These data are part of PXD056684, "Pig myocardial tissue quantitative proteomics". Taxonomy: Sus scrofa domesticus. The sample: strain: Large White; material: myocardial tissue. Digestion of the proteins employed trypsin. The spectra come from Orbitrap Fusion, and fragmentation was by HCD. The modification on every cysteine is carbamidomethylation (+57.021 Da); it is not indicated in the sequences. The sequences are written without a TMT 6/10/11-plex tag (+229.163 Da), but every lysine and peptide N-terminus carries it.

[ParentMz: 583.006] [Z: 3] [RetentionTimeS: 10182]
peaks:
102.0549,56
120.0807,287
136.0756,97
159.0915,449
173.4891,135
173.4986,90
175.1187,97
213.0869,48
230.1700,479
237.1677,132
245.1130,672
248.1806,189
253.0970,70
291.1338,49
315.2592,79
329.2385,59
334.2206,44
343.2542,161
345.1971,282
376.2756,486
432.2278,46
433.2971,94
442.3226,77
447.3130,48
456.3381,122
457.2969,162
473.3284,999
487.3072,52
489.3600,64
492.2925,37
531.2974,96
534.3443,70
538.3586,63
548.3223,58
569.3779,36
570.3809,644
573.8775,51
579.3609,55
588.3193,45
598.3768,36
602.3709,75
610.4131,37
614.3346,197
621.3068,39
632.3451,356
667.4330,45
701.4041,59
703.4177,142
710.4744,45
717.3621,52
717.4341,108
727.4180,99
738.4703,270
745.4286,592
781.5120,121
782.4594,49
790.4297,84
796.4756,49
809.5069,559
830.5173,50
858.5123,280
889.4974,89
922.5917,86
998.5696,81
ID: N(deam)SVTLIWTEPK (confidence 0.99)
PTMs: deamidation on N1
Monoisotopic mass: 1745.9969 Da
Intensity explained: 48%
Bond coverage: 10 of 10
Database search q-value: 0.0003
Ion assignments:
y2+: 473.3284
b5+: 745.4286
y1+: 376.2756
tag ion: 230.1700
imm(W): 159.0915
b4+: 632.3451
b1+: 345.1971
b6+: 858.5123
b4-H2O+: 614.3346
y4+: 703.4177
y2++: 237.1677
a5+: 717.4341
b5-H2O+: 727.4180
b3+: 531.2974
y5+: 889.4974
y3+: 602.3709
imm(E): 102.0549
a6+: 830.5173
b2+: 432.2278